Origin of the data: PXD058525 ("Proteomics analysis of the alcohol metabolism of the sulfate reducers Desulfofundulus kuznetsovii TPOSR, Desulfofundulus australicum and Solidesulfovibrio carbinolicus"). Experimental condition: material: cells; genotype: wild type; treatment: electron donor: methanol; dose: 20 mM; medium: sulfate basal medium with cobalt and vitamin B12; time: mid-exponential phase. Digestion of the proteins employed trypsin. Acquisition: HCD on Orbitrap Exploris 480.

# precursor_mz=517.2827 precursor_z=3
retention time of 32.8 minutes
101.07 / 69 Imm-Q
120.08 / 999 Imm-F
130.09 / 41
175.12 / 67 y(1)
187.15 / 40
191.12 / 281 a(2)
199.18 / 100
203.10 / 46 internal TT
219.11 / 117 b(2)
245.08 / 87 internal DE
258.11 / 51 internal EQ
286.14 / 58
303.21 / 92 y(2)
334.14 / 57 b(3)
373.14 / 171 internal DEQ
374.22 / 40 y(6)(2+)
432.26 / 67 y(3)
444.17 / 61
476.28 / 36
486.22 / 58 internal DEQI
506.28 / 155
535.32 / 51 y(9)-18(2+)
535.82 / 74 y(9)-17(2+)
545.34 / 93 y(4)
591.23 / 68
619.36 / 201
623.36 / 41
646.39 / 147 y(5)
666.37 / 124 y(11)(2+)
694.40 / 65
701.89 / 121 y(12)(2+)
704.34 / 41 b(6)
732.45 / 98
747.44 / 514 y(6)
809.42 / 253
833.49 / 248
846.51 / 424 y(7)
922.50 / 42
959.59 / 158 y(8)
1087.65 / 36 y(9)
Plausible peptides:
* FADEQIVTTLEKR 0.99
Elemental formula: C68H112N18O23 | Calculated monoisotopic mass: 1548.8148 Da | Matched intensity: 73% | From protein: Hydrogenase (C3Y92_00585, A0A4P6HHI9) | Location: 229-241 | Neutral mass: 1548.826 Da | Cleavage: one end was not made by the enzyme | Stretches of unproven order: none